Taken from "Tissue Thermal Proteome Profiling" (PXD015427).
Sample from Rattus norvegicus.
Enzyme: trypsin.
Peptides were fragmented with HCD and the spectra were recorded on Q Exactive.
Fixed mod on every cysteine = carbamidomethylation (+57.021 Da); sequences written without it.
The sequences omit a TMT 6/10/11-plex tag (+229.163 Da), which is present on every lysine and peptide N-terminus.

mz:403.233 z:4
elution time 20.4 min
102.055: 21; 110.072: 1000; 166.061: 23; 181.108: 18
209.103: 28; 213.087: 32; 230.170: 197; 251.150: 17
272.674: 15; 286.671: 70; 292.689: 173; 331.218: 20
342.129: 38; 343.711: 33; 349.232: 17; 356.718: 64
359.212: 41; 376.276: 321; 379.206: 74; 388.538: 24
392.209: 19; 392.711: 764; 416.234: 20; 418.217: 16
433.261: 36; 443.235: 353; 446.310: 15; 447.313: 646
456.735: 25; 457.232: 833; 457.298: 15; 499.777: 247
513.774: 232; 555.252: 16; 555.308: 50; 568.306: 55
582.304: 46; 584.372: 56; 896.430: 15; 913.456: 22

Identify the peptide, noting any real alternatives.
{"EGRPDEIHAK": "99%"}

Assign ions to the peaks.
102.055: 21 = imm E; 110.072: 1000 = imm H; 166.061: 23 = unknown; 181.108: 18 = int. HA-CO
209.103: 28 = int. HA; 213.087: 32 = int. PD; 230.170: 197 = whole tag; 251.150: 17 = int. IH
272.674: 15 = unknown; 286.671: 70 = b3++; 292.689: 173 = y3++; 331.218: 20 = a1
342.129: 38 = int. PDE; 343.711: 33 = unknown; 349.232: 17 = y4++; 356.718: 64 = unknown
359.212: 41 = b1; 376.276: 321 = y1; 379.206: 74 = unknown; 388.538: 24 = b8+++
392.209: 19 = unknown; 392.711: 764 = b5++; 416.234: 20 = b2; 418.217: 16 = unknown
433.261: 36 = unknown; 443.235: 353 = unknown; 446.310: 15 = unknown; 447.313: 646 = y2
456.735: 25 = unknown; 457.232: 833 = b6++; 457.298: 15 = unknown; 499.777: 247 = unknown
513.774: 232 = b7++; 555.252: 16 = unknown; 555.308: 50 = b3-NH3; 568.306: 55 = unknown
582.304: 46 = b8++; 584.372: 56 = y3; 896.430: 15 = b6-NH3; 913.456: 22 = b6